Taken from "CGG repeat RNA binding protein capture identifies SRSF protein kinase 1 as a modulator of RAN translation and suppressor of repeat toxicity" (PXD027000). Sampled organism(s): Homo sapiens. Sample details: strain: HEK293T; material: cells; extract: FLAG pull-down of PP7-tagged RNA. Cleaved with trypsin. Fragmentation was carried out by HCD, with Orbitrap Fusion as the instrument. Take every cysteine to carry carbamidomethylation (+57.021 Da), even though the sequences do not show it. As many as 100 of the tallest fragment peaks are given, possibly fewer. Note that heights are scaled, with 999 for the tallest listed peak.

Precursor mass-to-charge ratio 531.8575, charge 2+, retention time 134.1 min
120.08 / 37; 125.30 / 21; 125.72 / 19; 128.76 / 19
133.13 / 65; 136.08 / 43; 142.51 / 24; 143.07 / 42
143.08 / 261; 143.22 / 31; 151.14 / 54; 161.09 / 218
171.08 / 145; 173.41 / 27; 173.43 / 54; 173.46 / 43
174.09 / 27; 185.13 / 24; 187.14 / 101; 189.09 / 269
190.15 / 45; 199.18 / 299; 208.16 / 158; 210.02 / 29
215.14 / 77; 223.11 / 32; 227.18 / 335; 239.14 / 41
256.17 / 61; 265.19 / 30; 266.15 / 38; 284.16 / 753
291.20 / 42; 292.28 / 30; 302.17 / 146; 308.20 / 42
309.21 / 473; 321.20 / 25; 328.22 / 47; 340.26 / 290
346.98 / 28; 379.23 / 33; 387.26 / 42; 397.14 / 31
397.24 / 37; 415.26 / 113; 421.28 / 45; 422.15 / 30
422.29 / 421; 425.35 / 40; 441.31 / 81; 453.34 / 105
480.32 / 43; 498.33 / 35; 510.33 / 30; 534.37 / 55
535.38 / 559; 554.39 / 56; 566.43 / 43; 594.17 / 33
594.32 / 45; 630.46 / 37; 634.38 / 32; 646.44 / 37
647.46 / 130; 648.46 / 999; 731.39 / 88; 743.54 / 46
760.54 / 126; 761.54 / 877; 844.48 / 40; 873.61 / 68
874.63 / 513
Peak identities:
m/z 648.46: y6
m/z 761.54: y7
m/z 284.16: b3-H2O
m/z 535.38: y5
m/z 874.63: y8
m/z 309.21: y3
m/z 422.29: y4
m/z 227.18: internal-LL
m/z 199.18: internal-LL-CO
m/z 340.26: internal-LLL
m/z 189.09: b2
m/z 161.09: a2
m/z 208.16: y2
m/z 302.17: b3
m/z 171.08: b2-H2O
m/z 415.26: b4
m/z 453.34: internal-LLLL
m/z 187.14: internal-TL-CO
m/z 441.31: internal-TLLL
m/z 215.14: internal-TL
m/z 133.13: y1-H2O
m/z 151.14: y1
m/z 328.22: internal-TLL
m/z 743.54: y7-H2O
m/z 190.15: y2-H2O
m/z 387.26: a4
m/z 291.20: y3-H2O
m/z 630.46: y6-H2O
m/z 397.24: b4-H2O
m/z 510.33: b5-H2O
Leading candidate: STLLLLLTGK[Label:2H(4)] (0.99)
Formula: C49H87[2H]4N11O14; Bond coverage: 8 of 9; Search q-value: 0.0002; Source protein: ATP-binding cassette sub-family F member 1 (ABCF1, Q8NE71); Protein positions: 665-674; Observed mass: 1061.700 Da; Residues the ladder does not order: S1-T2